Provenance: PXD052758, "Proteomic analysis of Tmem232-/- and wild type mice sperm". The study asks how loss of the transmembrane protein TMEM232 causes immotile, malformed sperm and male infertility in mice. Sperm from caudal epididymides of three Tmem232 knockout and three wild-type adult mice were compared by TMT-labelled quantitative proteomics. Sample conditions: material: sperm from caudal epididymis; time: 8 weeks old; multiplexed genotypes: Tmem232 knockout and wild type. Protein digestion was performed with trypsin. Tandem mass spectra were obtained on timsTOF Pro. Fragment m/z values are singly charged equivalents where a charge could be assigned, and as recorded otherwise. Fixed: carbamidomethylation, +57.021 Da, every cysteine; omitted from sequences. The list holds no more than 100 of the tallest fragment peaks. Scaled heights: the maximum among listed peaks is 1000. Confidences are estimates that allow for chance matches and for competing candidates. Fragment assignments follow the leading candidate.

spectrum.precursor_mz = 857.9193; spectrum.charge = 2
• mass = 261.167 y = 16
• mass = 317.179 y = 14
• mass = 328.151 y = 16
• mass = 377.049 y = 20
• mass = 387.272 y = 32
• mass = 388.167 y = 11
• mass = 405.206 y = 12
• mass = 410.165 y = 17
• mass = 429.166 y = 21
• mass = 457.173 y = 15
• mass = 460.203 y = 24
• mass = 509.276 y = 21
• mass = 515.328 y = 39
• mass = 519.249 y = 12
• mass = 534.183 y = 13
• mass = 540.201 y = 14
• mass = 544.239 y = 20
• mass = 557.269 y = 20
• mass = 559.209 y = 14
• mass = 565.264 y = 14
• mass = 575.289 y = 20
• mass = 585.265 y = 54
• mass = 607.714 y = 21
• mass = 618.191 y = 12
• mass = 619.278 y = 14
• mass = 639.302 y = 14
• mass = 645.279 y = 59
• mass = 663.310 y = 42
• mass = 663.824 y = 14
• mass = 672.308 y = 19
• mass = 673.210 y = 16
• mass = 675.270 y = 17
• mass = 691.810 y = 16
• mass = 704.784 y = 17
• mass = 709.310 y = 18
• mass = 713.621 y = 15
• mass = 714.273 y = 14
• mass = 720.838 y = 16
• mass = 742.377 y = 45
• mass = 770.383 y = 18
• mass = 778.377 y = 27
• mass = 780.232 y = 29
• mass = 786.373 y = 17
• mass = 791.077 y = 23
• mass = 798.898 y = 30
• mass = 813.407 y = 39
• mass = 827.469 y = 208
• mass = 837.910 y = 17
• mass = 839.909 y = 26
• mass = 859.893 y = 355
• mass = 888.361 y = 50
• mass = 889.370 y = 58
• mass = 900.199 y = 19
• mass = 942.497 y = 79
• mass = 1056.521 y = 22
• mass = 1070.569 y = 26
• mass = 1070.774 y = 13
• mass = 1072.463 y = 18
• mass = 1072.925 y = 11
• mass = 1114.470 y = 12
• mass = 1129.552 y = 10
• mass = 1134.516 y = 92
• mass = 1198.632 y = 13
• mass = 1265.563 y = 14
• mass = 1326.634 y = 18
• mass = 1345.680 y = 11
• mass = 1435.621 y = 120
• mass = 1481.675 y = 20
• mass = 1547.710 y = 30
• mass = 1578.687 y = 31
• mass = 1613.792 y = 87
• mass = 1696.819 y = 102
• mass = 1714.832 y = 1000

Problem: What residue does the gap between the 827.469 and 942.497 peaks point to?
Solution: The gap comes to 115.028. The residue that fits is aspartate (D), residue mass 115.027.

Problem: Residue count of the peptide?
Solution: Residues: 16.

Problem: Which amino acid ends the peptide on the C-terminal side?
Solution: Residue: arginine (R).

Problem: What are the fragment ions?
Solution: 387.272: y3 +IVR | 515.328: y4 +Q | 827.469: y7 +PSQ | 942.497: y8 +D | 1070.569: y9 +Q | 1198.632: y10 +Q | 1613.792: y15 | 460.203: b5 | 645.279: b7 +GQ | 888.361: b9 +QD | 1072.463: b11 +PS | 798.898: y15-17^2 | 1714.832: precursor

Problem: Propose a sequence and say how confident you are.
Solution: TPSSSGQQDPSQQIVR
Certainty: 0.99